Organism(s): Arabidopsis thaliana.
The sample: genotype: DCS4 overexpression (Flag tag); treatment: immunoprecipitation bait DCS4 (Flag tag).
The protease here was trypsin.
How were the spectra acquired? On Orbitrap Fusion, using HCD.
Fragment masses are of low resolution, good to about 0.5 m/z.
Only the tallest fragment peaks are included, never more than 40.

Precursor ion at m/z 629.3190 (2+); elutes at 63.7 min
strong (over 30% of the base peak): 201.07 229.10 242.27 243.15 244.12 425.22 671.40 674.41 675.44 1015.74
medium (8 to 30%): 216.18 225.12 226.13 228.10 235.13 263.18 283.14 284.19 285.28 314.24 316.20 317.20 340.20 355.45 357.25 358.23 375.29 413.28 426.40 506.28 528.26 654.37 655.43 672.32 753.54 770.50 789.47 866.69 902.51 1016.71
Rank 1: DLEQNAVLNEL
Confidence: probable, 95%
PTMs: none
Formula: C53H88N14O21
Intensity explained: 28%
Bond coverage: 5 of 10
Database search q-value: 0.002
Termini: one end was not made by the enzyme
Order not fixed by the main ion series: D1-L2, Q4-A6, N9-L11
Annotation:
mz,ion
201.07,a2
229.10,b2
340.20,b3-H2O
357.25,y3-H2O
358.23,b3
375.29,y3
654.37,b6-NH3
671.40,b6
672.32,b6 iso1
753.54,b7-NH3
770.50,b7